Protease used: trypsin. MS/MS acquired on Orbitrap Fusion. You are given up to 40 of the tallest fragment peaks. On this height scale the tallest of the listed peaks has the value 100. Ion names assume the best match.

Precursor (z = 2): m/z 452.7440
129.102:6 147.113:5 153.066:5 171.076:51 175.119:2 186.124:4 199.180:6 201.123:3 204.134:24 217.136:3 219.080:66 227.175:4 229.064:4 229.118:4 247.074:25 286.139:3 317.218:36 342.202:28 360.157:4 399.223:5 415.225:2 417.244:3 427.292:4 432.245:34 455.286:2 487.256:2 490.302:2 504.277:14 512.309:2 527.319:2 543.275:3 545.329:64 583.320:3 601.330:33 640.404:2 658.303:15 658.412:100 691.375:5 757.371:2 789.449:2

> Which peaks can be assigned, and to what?
658.412 (y6+), 219.080 (a2+), 545.329 (y5+), 317.218 (y3+), 432.245 (y4+), 342.202 (internal-LLD), 247.074 (b2+), 204.134 (y2+), 129.102 (y1-H2O+), 199.180 (internal-LL-CO), 399.223 (internal-LDLG), 147.113 (y1+), 229.064 (b2-H2O+), 227.175 (internal-LL), 186.124 (y2-H2O+), 229.118 (internal-LD), 360.157 (b3+), 286.139 (internal-DLG), 201.123 (internal-LD-CO), 527.319 (y5-H2O+), 640.404 (y6-H2O+), 455.286 (internal-LLDL), 789.449 (y7+)

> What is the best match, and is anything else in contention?
DMLLDLGK 99%